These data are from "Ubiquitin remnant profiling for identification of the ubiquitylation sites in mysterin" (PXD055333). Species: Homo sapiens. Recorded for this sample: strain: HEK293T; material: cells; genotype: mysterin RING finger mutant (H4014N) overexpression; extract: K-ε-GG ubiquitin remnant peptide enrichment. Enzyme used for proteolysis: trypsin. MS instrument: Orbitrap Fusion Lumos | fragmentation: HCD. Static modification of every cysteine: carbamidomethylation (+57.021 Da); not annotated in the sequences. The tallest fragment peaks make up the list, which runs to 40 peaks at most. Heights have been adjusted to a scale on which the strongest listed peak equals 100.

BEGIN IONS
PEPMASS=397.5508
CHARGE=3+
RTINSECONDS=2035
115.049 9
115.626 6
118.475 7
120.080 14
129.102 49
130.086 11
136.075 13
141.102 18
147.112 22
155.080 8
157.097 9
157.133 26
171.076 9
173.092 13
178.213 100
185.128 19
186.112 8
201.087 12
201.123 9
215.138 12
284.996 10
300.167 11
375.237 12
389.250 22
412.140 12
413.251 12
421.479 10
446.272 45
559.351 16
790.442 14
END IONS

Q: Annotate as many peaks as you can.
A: 129.102 y1-H2O | 130.086 y1-NH3 | 147.112 y1 | 157.133 a2 | 185.128 b2 | 389.250 y2 | 413.251 internal-LGK[GG] | 446.272 y3 | 559.351 y4 | 790.442 y7

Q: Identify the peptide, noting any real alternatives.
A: LAESGSSLGK[GG]K (prob. 99%)

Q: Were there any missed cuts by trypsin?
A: No missed sites.

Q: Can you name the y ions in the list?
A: y1, y2, y3, y4 and y7.

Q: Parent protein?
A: FAD synthase (FLAD1, Q8NFF5), residues 369 to 379.